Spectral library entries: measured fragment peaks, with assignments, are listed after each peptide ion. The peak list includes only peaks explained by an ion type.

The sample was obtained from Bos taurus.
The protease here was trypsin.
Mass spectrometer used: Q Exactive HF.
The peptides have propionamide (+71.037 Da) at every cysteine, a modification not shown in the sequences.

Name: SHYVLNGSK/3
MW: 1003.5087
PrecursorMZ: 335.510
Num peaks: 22
72.081 237 imm V
74.061 271 y1^2
84.081 256 imm K-NH3
86.097 999 imm L/I
87.056 101 imm N
101.107 28 imm K
110.071 113 imm H
129.102 318 y1-H2O
130.086 130 y1-NH3
136.076 109 imm Y
147.113 235 y1
185.165 144 VL-CO internal
197.103 34 a2
213.159 37 VL internal
225.098 363 b2
234.146 61 y2
291.166 130 y3
388.160 397 b3
405.210 139 y4
487.229 187 b4
500.283 54 y5-H2O
501.264 40 y5-NH3
Confidence in the match: almost certain

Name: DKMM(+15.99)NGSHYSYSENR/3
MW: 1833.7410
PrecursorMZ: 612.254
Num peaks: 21
136.076 493 imm Y
226.118 603 b2-H2O
227.101 130 b2-NH3
244.130 303 b2
289.162 419 y2
357.159 139 b3-H2O
445.184 409 GSHY internal
459.183 380 b8^2
505.241 370 y4
584.230 158 b10^2
600.249 119 y10^2
606.580 228 precursor-NH3^3
668.301 438 y5
698.793 204 y12-CH4SO^2
699.297 249 y12-CH4SO^2 M+1
730.798 288 y12^2
755.330 999 y6
764.317 580 y13-CH4SO^2
787.814 189 y13-NH3^2
796.316 262 y13^2
918.389 664 y7
Confidence in the match: almost certain